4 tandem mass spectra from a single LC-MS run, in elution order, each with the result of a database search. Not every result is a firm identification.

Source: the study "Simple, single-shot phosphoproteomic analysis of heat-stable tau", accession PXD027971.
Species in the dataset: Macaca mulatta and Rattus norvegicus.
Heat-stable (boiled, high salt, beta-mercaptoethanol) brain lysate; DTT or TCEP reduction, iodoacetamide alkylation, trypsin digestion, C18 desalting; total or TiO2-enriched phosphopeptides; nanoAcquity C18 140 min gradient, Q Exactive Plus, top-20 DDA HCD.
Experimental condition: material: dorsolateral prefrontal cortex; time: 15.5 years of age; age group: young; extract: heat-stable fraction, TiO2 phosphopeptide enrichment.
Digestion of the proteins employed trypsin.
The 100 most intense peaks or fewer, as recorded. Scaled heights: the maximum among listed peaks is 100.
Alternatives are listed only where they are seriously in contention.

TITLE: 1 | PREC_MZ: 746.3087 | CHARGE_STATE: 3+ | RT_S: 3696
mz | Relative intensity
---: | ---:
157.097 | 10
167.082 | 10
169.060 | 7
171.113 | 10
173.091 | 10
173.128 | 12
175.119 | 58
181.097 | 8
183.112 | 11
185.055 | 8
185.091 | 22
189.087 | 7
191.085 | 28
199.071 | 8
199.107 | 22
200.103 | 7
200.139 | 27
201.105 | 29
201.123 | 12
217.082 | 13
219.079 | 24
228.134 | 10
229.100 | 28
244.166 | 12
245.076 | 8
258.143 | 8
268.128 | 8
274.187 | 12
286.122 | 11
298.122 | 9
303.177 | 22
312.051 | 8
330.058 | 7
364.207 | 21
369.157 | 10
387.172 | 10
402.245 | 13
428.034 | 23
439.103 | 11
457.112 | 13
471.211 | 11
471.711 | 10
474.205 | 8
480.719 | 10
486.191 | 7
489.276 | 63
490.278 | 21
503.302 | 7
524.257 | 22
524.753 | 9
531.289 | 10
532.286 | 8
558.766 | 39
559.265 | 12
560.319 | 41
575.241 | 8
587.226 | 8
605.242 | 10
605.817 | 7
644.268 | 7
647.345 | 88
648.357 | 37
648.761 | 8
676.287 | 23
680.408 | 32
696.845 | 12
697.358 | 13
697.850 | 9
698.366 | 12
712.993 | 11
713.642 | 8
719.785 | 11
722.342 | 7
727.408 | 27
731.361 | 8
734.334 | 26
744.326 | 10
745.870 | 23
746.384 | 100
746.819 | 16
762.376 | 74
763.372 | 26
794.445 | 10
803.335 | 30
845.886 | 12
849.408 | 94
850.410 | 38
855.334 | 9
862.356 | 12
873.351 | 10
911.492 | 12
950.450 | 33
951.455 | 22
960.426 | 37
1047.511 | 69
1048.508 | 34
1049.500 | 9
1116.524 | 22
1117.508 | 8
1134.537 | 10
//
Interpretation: MSPMGTASGSNS[Phospho]PTSDSASVQR at M+2
Confidence in the match: 45%
Alternatives: MSPMGTAS[Phospho]GSNSPTSDSASVQR at M+2, probability 25%; MSPMGTASGS[Phospho]NSPTSDSASVQR at M+2, probability 25%
The fragments leave the site open.
Measured neutral mass: 2235.904 Da (M+2 peak)
What each peak is (top candidate): int. SP-CO = 157.10 | int. SP-H2O = 167.08 | int. PT-CO = 171.11 | int. TA = 173.09 | y1 = 175.12 | int. PT-H2O = 181.10 | int. SP = 185.09 | int. TS = 189.09 | a2 = 191.09 | int. PT = 199.11 | int. VQ-CO = 200.14 | int. PM-CO = 201.11 | b2 = 219.08 | int. VQ = 228.13 | int. PM = 229.10 | int. ASV = 258.14 | int. PMG = 286.12 | b3-H2O = 298.12 | y2 = 303.18 | int. PMGT = 387.17 | y3 = 402.25 | b5-H2O = 486.19 | y4 = 489.28 | y4 13C = 490.28 | y10++ = 524.26 | y11-H3PO4++ = 558.77 | y11-H3PO4++ 13C = 559.27 | y5 = 560.32 | b6-H2O = 587.23 | b6 = 605.24 | y6 = 647.35 | b7 = 676.29 | parent-H3PO4+++ = 712.99 | y7 = 762.38 | y18-H3PO4++ = 845.89 | y8 = 849.41 | y8 13C = 850.41 | y9 = 950.45 | y9 13C = 951.46 | y10 = 1047.51 | y10 13C = 1048.51 | y11-H3PO4 = 1116.52

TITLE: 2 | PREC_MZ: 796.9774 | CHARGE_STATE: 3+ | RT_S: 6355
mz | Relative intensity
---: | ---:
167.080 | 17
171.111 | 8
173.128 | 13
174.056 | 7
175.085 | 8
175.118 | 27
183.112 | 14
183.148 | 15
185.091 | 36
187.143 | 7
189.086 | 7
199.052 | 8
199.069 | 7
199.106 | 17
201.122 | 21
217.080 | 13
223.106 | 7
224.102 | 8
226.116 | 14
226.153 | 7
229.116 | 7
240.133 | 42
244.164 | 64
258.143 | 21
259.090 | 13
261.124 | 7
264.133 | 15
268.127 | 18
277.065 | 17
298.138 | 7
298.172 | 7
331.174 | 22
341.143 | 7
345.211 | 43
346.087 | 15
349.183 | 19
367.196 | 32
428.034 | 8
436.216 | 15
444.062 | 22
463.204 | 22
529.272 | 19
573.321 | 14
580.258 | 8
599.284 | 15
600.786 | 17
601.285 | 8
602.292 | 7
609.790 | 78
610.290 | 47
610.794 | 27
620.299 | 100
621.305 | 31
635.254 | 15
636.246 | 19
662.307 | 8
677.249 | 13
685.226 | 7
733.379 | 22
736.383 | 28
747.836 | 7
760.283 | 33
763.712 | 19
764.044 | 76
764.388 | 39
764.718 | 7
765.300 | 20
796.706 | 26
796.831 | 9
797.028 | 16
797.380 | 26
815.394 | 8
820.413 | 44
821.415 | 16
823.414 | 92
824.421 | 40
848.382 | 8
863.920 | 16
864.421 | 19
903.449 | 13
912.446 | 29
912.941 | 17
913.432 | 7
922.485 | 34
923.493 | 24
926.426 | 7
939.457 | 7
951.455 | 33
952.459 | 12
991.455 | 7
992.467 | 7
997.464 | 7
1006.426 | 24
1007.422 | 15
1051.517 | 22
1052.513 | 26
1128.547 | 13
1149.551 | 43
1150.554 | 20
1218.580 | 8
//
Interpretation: SPLS[Phospho]PDT[Phospho]PS[Phospho]SEEVSYEVTPK
Confidence in the match: 50%
Alternatives: SPLS[Phospho]PDT[Phospho]PSS[Phospho]EEVSYEVTPK, probability 35%; SPLS[Phospho]PDTPS[Phospho]S[Phospho]EEVSYEVTPK, probability 5%
The fragments leave the site open.
Measured neutral mass: 2387.910 Da
What each peak is (top candidate): b2-H2O = 167.08 | b2 = 185.09 | y2-H2O = 226.15 | y2 = 244.16 | b3 = 298.17 | y3 = 345.21 | b4-H3PO4 = 367.20 | y5 = 573.32 | b6 = 677.25 | y6 = 736.38 | b7-H3PO4 = 760.28 | y7 = 823.41 | y7 13C = 824.42 | y8 = 922.49 | y8 13C = 923.49 | y9 = 1051.52 | y9 13C = 1052.51

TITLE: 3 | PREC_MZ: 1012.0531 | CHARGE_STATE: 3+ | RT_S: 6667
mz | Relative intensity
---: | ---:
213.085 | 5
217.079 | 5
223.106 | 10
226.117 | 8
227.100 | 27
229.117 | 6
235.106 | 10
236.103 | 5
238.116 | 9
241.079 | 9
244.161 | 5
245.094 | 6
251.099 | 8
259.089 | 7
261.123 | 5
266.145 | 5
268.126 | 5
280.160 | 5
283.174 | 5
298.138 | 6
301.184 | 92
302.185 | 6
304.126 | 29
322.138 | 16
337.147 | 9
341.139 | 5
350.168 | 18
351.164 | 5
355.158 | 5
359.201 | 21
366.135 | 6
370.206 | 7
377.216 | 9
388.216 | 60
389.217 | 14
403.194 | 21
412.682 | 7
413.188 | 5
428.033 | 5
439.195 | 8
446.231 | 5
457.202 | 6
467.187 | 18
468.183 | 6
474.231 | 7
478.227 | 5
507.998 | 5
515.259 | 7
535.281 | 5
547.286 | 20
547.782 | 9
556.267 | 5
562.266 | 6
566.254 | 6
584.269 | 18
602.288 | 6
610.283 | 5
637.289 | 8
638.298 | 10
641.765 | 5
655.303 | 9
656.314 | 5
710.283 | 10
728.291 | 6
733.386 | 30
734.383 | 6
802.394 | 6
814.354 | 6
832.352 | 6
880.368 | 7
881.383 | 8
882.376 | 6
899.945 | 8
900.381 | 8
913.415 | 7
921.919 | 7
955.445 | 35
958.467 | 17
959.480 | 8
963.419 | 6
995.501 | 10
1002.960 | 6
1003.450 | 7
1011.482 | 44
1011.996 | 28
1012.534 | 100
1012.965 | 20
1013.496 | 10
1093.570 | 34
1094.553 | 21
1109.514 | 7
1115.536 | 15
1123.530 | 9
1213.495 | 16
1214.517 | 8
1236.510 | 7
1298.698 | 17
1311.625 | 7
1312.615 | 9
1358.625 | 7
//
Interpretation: AYSYVASS[Phospho]S[Phospho]PPLSPSS[Phospho]PSES[Phospho]PTFSPGK
Confidence in the match: 45%
Alternatives: AYSYVAS[Phospho]SS[Phospho]PPLSPSS[Phospho]PSES[Phospho]PTFSPGK, probability 15%; AYSYVASS[Phospho]S[Phospho]PPLS[Phospho]PSSPSES[Phospho]PTFSPGK, probability 10%
The fragments leave the site open.
Measured neutral mass: 3033.137 Da
What each peak is (top candidate): b2 = 235.11 | y3-H2O = 283.17 | y3 = 301.18 | y3 13C = 302.19 | b3-H2O = 304.13 | b3 = 322.14 | int. SYV = 350.17 | y4-H2O = 370.21 | y4 = 388.22 | y4 13C = 389.22 | b4-H2O = 467.19 | y5 = 535.28 | b5-H2O = 566.25 | b5 = 584.27 | b6-H2O = 637.29 | y12-H3PO4++ = 641.77 | b6 = 655.30 | y7 = 733.39 | y7 13C = 734.38 | y8-H3PO4 = 802.39 | y8-H2O = 882.38 | y8 = 900.38 | y11-H3PO4 = 1115.54 | y11 = 1213.50

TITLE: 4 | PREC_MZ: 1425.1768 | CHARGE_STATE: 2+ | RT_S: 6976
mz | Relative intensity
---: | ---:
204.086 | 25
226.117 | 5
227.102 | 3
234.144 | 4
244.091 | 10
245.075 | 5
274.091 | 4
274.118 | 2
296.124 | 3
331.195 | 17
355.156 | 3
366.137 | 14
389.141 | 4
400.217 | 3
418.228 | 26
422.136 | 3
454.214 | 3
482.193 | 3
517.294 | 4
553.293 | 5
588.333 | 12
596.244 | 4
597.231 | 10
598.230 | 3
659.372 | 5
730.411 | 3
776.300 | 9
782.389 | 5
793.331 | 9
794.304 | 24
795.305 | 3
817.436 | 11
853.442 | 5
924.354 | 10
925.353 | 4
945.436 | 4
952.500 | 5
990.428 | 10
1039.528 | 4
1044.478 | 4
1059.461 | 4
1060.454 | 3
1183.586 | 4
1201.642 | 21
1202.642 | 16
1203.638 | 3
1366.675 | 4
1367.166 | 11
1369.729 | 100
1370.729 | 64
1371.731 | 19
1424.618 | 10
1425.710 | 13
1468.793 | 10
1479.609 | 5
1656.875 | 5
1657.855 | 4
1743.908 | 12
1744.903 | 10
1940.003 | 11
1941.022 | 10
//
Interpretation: QPSWDQS[Phospho]PVSSTVPAPSSLSAAAVSPSK at M+1
Confidence in the match: 98%
Molecular formula: C120H191N32O46P
Source protein: Reticulon (RTN4, I2CTJ8)
Measured neutral mass: 2848.339 Da (M+1 peak)
Order taken from the database: Q1-P2, S3-V9, S11-T12, P14-A15, P16-L19, S27-K28
What each peak is: b2 = 226.12 | y2 = 234.14 | int. DQ = 244.09 | int. SW = 274.12 | b3-NH3 = 296.12 | y3 = 331.20 | int. SWD = 389.14 | y4-H2O = 400.22 | y4 = 418.23 | y5 = 517.29 | int. PAPSSL = 553.29 | y6 = 588.33 | b5-H2O = 596.24 | b5-NH3 = 597.23 | b5-NH3 13C = 598.23 | y7 = 659.37 | y8 = 730.41 | y9 = 817.44 | y13 = 1201.64 | y13 13C = 1202.64 | y13 13C2 = 1203.64 | y15 = 1369.73 | y15 13C = 1370.73 | y15 13C2 = 1371.73 | y16 = 1468.79 | b13 = 1479.61 | y18 = 1656.88 | y19 = 1743.91 | y19 13C = 1744.90